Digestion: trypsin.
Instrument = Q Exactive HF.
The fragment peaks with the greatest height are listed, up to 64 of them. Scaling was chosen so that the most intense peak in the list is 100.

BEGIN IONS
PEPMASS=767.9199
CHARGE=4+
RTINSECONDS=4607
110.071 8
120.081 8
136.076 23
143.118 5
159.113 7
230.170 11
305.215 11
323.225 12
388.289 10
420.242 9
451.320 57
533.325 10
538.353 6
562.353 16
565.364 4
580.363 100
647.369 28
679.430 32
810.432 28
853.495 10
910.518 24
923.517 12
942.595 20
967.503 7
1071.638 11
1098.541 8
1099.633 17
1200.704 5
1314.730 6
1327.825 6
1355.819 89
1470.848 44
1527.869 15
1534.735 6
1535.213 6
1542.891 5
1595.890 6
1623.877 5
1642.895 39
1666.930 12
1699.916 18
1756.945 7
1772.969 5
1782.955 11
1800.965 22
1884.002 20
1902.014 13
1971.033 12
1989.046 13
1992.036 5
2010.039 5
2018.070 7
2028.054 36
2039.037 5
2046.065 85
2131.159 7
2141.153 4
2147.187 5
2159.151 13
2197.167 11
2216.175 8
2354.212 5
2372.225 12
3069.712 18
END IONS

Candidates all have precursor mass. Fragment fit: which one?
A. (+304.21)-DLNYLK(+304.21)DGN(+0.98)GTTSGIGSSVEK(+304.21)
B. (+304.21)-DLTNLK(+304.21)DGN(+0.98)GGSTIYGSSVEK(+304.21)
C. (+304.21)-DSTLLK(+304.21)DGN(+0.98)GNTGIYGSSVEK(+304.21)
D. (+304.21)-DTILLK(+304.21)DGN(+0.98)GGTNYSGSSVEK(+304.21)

A, peptide (+304.21)-DLNYLK(+304.21)DGN(+0.98)GTTSGIGSSVEK(+304.21). The number of matched b and y ions is 21 for A, 9 for B, 8 for C and 8 for D.

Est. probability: 0.95
Ion assignments: 136.076 -> imm. Y | 305.215 -> tag ion | 420.242 -> b1+ | 451.320 -> y1+ | 533.325 -> b2+ | 562.353 -> y2-H2O+ | 580.363 -> y2+ | 647.369 -> b3+ | 679.430 -> y3+ | 810.432 -> b4+ | 853.495 -> y5+ | 910.518 -> y6+ | 923.517 -> b5+ | 1327.825 -> a6+ | 1355.819 -> b6+ | 1470.848 -> b7+ | 1527.869 -> b8+ | 1642.895 -> b9+ | 1699.916 -> b10+ | 1772.969 -> a11+ | 1782.955 -> b11-H2O+ | 1800.965 -> b11+ | 1884.002 -> b12-H2O+ | 1902.014 -> b12+ | 1971.033 -> b13-H2O+ | 1989.046 -> b13+ | 2018.070 -> a14+ | 2028.054 -> b14-H2O+ | 2046.065 -> b14+ | 2131.159 -> a15+ | 2141.153 -> b15-H2O+ | 2159.151 -> b15+ | 2216.175 -> b16+ | 2372.225 -> b18-H2O+